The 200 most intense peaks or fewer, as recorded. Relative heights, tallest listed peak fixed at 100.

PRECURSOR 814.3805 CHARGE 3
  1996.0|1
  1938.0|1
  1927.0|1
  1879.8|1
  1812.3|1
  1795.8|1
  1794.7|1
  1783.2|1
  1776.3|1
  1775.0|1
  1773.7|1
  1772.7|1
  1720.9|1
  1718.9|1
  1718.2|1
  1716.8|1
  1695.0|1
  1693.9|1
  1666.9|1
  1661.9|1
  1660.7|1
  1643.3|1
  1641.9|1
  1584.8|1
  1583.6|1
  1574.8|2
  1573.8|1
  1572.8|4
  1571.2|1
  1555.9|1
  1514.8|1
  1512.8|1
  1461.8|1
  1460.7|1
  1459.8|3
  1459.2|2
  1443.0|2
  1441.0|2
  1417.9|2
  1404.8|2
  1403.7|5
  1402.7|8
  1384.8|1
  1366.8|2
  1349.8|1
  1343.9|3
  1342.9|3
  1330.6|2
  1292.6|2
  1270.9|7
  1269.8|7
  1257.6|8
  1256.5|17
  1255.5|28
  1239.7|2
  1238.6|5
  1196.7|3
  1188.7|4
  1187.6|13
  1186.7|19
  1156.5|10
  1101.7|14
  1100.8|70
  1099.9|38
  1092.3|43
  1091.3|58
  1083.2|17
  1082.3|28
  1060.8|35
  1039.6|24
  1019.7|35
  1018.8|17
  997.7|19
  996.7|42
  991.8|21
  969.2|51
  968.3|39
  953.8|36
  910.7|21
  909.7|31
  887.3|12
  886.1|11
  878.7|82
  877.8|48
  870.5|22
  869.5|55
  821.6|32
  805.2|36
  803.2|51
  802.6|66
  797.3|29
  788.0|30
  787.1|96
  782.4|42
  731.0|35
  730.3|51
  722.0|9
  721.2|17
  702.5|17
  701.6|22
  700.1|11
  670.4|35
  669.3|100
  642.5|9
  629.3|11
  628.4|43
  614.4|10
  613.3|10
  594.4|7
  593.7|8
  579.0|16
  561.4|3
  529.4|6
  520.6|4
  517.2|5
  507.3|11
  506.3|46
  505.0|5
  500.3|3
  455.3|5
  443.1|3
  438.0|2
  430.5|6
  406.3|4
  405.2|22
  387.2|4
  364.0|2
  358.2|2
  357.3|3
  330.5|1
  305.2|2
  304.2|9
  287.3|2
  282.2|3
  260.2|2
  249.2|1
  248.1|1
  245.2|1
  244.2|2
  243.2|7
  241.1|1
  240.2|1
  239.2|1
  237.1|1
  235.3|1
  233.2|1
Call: (cam)-ANPDPNC(cam)C(cam)LGVFGLSLYTTER
Conf.: 0.55
Runners-up: ANPD(cam)PNC(cam)C(cam)LGVFGLSLYTTER (0.05)
Precursor neutral mass: 2440.120 Da
Peak annotations under the best match:
304.2,y2
405.2,y3
506.3,y4
669.3,y5
782.4,y6
869.5,y7
1039.6,y9
520.6,y9^2
1186.7,y10
593.7,y10^2
1342.9,y12
1099.9,y19^2
243.2,b2
455.3,b4
1156.5,b10
579.0,b10^2
1255.5,b11
628.4,b11^2
1402.7,b12
1459.8,b13
730.3,b13^2
1572.8,b14
787.1,b14^2
887.3,b16^2
1018.8,b18^2
387.2,y3-H2O
1238.6,b11-NH3
721.2,b13-H2O^2
821.6,b15-H2O^2
877.8,b16-H2O^2
1060.8,b19-H2O^2
968.3,b17^2 or b8-H2O
406.3,y3 isotope
507.3,y4 isotope
670.4,y5 isotope
870.5,y7 isotope
1187.6,y10 isotope
1239.7,b11-NH3 isotope
1256.5,b11 isotope
1343.9,y12 isotope
1403.7,b12 isotope
1460.7,b13 isotope
1573.8,b14 isotope

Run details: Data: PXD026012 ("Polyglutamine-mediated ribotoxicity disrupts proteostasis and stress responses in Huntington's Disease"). Species listed for the study: Homo sapiens and Mus musculus. Experimental condition: method: CID, ion trap MS/MS peak list (MaxQuant). Enzyme used for proteolysis: trypsin. Fragment tolerance: 0.5 m/z.